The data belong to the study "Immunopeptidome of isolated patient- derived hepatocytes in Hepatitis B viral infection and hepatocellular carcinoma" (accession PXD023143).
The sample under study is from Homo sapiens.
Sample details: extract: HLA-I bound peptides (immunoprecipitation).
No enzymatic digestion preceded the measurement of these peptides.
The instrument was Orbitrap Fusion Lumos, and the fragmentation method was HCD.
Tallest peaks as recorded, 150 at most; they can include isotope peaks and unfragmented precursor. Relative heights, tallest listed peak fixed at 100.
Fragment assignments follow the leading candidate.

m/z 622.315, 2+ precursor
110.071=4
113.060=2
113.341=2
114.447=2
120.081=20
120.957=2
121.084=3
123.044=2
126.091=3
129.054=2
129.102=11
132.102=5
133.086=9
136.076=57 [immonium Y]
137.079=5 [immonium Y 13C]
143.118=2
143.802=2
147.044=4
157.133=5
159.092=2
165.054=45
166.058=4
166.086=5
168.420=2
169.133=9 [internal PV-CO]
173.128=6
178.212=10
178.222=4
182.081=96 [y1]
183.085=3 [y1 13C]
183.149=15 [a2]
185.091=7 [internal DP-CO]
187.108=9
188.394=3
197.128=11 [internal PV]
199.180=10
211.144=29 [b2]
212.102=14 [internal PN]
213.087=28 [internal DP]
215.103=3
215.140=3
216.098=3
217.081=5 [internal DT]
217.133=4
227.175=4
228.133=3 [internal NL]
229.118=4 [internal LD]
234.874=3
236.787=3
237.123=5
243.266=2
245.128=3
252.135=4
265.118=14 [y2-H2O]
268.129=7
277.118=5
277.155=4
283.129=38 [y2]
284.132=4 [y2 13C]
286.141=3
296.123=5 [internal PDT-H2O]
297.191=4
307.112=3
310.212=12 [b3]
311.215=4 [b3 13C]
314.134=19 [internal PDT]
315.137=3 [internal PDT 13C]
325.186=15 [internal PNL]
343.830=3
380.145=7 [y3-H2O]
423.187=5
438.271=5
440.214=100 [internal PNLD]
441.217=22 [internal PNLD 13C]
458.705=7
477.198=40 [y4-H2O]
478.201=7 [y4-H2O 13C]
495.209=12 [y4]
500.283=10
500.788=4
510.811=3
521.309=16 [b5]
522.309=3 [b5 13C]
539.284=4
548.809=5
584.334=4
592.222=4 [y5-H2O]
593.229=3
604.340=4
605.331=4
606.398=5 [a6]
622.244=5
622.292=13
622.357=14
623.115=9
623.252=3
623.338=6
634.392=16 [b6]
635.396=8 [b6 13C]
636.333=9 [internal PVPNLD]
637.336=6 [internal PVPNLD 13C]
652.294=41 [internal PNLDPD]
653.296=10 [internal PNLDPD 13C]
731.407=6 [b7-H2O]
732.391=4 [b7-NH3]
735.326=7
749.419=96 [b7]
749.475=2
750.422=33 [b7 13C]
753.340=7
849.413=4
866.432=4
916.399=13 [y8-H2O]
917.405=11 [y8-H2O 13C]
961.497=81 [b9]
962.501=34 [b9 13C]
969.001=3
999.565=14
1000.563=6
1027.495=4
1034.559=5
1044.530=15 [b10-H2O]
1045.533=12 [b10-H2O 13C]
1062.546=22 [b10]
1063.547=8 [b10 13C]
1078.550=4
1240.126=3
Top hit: LPVPNLDPDTY [high, 98%]
PTMs: none
Molecular formula: C57H86N12O19
Intensity explained: 71%
Source protein: Sulfite oxidase, mitochondrial (SUOX, P51687)
Residues: 220-230
Taxon: Homo sapiens
Residues whose order the peaks leave open: L1-P2, P4-N5, P8-D9